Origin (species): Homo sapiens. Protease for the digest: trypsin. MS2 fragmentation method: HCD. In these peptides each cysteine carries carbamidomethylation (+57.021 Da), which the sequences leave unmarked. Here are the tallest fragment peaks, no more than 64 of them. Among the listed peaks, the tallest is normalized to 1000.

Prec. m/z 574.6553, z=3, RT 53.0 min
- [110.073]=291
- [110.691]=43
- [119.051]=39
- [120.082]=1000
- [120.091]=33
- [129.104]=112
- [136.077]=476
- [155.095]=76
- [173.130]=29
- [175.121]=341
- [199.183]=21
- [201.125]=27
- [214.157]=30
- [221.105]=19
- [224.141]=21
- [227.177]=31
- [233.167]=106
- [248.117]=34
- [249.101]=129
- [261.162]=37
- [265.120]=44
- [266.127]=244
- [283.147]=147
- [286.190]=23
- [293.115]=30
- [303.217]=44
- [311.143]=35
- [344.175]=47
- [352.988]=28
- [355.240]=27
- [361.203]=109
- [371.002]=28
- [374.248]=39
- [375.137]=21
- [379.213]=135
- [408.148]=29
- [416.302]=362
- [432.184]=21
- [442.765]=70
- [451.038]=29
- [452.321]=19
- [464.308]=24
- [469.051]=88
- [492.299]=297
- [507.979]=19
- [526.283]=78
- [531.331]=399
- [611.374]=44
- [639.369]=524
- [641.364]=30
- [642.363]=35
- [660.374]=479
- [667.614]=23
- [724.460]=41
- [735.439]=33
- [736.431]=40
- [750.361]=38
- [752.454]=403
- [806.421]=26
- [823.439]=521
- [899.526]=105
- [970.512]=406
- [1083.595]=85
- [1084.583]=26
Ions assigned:
m/z 175.121: y1
m/z 303.217: y2
m/z 416.302: y3
m/z 531.331: y4
m/z 660.374: y5
m/z 823.439: y6
m/z 970.512: y7
m/z 1083.595: y8
m/z 266.127: b2
m/z 379.213: b3
m/z 492.299: b4
m/z 639.369: b5
m/z 752.454: b6
m/z 899.526: b7
m/z 286.190: y2-NH3
m/z 642.363: y5-H2O
m/z 806.421: y6-NH3
m/z 248.117: b2-H2O
m/z 249.101: b2-NH3
m/z 361.203: b3-H2O
m/z 611.374: a5
m/z 724.460: a6
m/z 199.183: int. IL-CO
m/z 227.177: int. IL
m/z 233.167: int. LF-CO
m/z 261.162: int. LF
m/z 265.120: int. YE-CO
m/z 283.147: int. FY-CO
m/z 293.115: int. YE
m/z 311.143: int. FY
m/z 355.240: int. QIL
m/z 374.248: int. ILF
m/z 408.148: int. YED
m/z 110.073: immonium H
m/z 120.082: immonium F
m/z 136.077: immonium Y
Possible sequences:
1. HQILFLFYEDIKR | 0.99
Modified residues: none | Molecular formula: C83H124N20O20 | Calculated monoisotopic mass: 1720.9301 Da | Share of listed intensity explained: 87% | Bond coverage: 11 of 12 | Protein's organism: Homo sapiens | Residues the ladder does not order: H1-Q2